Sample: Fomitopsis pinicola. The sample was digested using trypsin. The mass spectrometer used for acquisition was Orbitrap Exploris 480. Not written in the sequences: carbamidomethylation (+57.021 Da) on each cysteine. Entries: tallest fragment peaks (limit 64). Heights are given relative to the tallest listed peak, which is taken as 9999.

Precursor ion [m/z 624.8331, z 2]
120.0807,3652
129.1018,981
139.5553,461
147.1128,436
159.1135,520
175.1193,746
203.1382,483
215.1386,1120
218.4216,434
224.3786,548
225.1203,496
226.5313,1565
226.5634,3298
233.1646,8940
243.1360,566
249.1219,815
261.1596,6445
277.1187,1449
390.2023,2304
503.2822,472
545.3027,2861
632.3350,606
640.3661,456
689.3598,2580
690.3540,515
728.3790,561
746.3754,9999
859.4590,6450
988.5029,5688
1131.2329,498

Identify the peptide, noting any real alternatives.
LFELGGSPATTR
Confidence: secure, 99%

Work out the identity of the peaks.
mz,ion
746.3754,y8
233.1646,a2
859.4590,y9
261.1596,b2
988.5029,y10
120.0807,F immonium
545.3027,y5
689.3598,y7
390.2023,b3
277.1187,internal-FE
249.1219,internal-FE-CO
175.1193,y1
632.3350,y6
503.2822,b4

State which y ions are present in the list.
y1, y5, y6, y7, y8, y9 and y10.

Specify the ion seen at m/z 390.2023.
What appears at m/z 390.2023 is b3, namely the first 3 residues (LFE), charge 1+.

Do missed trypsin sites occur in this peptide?
There are none.